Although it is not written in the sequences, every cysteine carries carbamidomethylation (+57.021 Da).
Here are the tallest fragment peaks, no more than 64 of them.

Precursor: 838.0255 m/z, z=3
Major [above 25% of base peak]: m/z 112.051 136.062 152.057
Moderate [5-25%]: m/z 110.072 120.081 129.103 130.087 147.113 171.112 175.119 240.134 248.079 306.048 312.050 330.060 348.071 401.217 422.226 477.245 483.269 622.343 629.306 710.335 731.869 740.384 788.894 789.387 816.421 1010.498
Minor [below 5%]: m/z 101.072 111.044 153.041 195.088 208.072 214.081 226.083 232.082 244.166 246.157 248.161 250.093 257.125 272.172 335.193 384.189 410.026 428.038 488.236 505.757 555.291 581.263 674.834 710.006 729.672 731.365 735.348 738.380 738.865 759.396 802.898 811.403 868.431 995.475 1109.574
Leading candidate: IGS[Phospho]SGS[Phospho]QNQQQQVGHGHSLSSTK
Assignment confidence: 60%
Runners-up: IGSS[Phospho]GS[Phospho]QNQQQQVGHGHSLSSTK - 35%
The site of the modification is ambiguous.
Precursor neutral mass: 2511.055 Da
Ion assignments, assuming the first:
mz,ion
101.072,imm. Q
110.072,imm. H
129.103,y_1-H2O+
130.087,y_1-NH3+
147.113,y_1+
171.112,b_2+
240.134,b_3-H3PO4+
248.161,y_2+
335.193,y_3+
384.189,b_5-H3PO4+
422.226,y_4+
477.245,y_9++
505.757,y_10++
555.291,y_11++
622.343,y_6+
674.834,y_13-NH3++
738.380,y_14-H2O++
738.865,y_14-NH3++
759.396,y_7+
802.898,y_15-NH3++
811.403,y_15++
816.421,y_8+
868.431,y_16++
995.475,y_19-H3PO4++
1010.498,y_10+
1109.574,y_11+

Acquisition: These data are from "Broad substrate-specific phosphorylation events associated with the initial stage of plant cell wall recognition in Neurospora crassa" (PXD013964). The material is from Neurospora crassa. Data acquired on Q Exactive.